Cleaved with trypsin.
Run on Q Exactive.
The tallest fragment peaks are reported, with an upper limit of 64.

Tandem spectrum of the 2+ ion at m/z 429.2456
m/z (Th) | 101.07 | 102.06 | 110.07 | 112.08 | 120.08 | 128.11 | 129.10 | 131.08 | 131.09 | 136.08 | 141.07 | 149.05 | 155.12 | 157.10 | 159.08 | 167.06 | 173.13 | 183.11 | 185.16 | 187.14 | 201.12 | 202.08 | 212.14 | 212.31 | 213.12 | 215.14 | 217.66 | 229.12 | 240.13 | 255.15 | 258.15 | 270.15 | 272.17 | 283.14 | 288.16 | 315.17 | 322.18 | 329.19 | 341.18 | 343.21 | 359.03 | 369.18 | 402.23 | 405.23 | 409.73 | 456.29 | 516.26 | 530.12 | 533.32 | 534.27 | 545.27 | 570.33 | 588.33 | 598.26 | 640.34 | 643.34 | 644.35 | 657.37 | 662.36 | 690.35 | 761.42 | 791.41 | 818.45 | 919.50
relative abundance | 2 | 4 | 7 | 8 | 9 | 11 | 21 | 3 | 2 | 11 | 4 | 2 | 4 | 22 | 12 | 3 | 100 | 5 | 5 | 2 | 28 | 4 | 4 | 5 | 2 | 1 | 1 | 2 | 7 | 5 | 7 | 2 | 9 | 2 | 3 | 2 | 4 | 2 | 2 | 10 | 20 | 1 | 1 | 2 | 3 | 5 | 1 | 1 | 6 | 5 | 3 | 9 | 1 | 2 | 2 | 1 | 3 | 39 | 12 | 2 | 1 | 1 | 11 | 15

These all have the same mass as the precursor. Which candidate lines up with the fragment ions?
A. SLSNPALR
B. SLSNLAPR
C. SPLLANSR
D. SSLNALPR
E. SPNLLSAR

The answer is B, SLSNLAPR.

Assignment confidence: 99%
Fragment matches: 272.17: y2, 343.21: y3, 456.29: y4, 570.33: y5, 657.37: y6, 329.19: y6++, 201.12: b2, 288.16: b3, 255.15: y2-NH3, 640.34: y6-NH3, 183.11: b2-H2O, 270.15: b3-H2O, 173.13: a2, 202.08: SN internal, 315.17: LSN internal